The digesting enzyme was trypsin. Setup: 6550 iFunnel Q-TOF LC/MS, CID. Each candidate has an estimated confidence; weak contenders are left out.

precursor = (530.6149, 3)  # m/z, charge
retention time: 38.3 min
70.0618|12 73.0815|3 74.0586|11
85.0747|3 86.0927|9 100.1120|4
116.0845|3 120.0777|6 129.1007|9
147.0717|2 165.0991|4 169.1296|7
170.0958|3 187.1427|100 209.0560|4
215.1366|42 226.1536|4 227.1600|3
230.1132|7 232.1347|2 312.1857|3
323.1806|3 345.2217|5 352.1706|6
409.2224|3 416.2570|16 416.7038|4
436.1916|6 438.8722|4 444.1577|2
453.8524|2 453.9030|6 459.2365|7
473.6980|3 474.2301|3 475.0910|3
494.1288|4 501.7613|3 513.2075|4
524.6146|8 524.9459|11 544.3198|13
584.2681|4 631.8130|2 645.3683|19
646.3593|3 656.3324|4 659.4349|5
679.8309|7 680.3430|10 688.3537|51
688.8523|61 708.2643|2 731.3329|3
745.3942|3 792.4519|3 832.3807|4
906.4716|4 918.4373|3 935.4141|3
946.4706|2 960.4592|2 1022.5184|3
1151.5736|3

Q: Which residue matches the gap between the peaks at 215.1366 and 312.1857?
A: The distance between the peaks is 97.0491, which fits the residue mass of proline (P), 97.0528.

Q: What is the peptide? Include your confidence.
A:
#1 TIPKEDNFTQAGIR: 99%

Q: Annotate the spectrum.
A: y3 at 345.2217, y4 at 416.2570, y5 at 544.3198, y6 at 645.3683, y6²⁺ at 323.1806, y7 at 792.4519, y8 at 906.4716, y12²⁺ at 688.3537, y12³⁺ at 459.2365, b2 at 215.1366, b3 at 312.1857, y12-NH3²⁺ at 679.8309, a1 at 74.0586, a2 at 187.1427, prec-H2O³⁺ at 524.6146, prec-NH3³⁺ at 524.9459, int PK at 226.1536, int TQ at 230.1132, int PKEDNF at 731.3329, immonium P at 70.0618, immonium F at 120.0777, y12²⁺ isotope at 688.8523